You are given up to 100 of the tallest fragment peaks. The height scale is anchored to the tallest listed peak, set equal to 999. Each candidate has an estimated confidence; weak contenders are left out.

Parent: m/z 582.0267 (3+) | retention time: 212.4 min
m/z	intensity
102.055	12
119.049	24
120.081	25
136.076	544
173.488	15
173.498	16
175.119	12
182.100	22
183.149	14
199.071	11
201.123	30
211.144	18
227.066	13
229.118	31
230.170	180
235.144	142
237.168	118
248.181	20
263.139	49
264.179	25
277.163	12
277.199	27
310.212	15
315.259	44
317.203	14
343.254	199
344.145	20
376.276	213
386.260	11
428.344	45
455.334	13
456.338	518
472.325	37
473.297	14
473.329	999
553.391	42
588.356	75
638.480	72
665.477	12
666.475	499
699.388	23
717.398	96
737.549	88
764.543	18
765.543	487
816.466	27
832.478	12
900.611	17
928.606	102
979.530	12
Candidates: {"[TMT6plex]-LIPLVYVEDPK[TMT6plex]": "near certain, 99%"}
Elemental formula: C78[13C]8H140N14[15N]2O21 | Theoretical neutral mass: 1743.0588 Da | Error: -0.3 ppm | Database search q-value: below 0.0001 | Measured neutral mass: 1743.058 Da | Residues whose order the peaks leave open: none
Fragment annotation: {"E immonium": 102.06, "Y immonium": 136.08, "IP-CO internal": 183.15, "VE-CO internal": 201.12, "IP internal": 211.14, "VE internal": 229.12, "intact tag": 230.17, "VY-CO internal": 235.14, "y2 2+": 237.17, "VY internal": 263.14, "PLV internal": 310.21, "a1": 315.26, "b1": 343.25, "VED internal": 344.15, "y1": 376.28, "a2": 428.34, "b2": 456.34, "y2": 473.33, "b3": 553.39, "y3": 588.36, "a4": 638.48, "b4": 666.48, "y4-H2O": 699.39, "y4": 717.40, "a5": 737.55, "b5": 765.54, "y5": 816.47, "a6": 900.61, "b6": 928.61, "y6": 979.53}

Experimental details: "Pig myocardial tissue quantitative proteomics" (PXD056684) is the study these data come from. Derived from Sus scrofa domesticus. Sample conditions: strain: Large White; material: myocardial tissue. Digested with trypsin. These are HCD spectra acquired on Orbitrap Fusion.